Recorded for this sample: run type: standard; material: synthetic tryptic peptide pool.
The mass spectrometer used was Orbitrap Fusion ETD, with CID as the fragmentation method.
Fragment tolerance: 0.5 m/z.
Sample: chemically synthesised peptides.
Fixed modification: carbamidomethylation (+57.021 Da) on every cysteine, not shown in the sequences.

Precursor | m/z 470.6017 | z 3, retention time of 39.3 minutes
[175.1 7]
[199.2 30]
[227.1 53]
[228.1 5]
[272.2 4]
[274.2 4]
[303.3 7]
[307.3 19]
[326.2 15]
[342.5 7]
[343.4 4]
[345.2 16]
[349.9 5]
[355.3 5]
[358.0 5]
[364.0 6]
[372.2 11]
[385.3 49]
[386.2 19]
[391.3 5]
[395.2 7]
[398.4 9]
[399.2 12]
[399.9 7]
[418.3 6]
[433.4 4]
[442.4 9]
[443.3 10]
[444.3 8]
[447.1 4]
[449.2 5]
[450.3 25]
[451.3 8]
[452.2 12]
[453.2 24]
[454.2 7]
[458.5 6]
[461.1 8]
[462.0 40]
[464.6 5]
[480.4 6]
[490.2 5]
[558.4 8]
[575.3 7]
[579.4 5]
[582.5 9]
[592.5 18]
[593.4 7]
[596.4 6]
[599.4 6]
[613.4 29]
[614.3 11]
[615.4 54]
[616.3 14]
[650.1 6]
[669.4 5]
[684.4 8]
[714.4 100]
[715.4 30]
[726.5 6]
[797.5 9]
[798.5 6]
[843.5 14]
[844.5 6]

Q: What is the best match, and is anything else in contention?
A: {"LLKEELAYFQR": "99%"}

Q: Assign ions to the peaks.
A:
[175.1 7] [y1]
[199.2 30] [a2]
[227.1 53] [b2]
[228.1 5] [?]
[272.2 4] [?]
[274.2 4] [?]
[303.3 7] [y2]
[307.3 19] [b5++ or y4++]
[326.2 15] [?]
[342.5 7] [?]
[343.4 4] [?]
[345.2 16] [?]
[349.9 5] [?]
[355.3 5] [b3]
[358.0 5] [?]
[364.0 6] [?]
[372.2 11] [?]
[385.3 49] [?]
[386.2 19] [?]
[391.3 5] [?]
[395.2 7] [?]
[398.4 9] [?]
[399.2 12] [y6++ or b7++]
[399.9 7] [?]
[418.3 6] [?]
[433.4 4] [?]
[442.4 9] [?]
[443.3 10] [?]
[444.3 8] [?]
[447.1 4] [?]
[449.2 5] [?]
[450.3 25] [y3]
[451.3 8] [y3 isotope]
[452.2 12] [?]
[453.2 24] [?]
[454.2 7] [?]
[458.5 6] [?]
[461.1 8] [?]
[462.0 40] [?]
[464.6 5] [?]
[480.4 6] [?]
[490.2 5] [?]
[558.4 8] [?]
[575.3 7] [?]
[579.4 5] [?]
[582.5 9] [?]
[592.5 18] [y9++]
[593.4 7] [?]
[596.4 6] [?]
[599.4 6] [?]
[613.4 29] [y4 or b5]
[614.3 11] [?]
[615.4 54] [?]
[616.3 14] [?]
[650.1 6] [?]
[669.4 5] [?]
[684.4 8] [y5]
[714.4 100] [?]
[715.4 30] [?]
[726.5 6] [b6]
[797.5 9] [b7 or y6]
[798.5 6] [?]
[843.5 14] [?]
[844.5 6] [?]

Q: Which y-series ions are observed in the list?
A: y1, y2, y3, y5 and y9.

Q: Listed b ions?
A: b2, b3 and b6.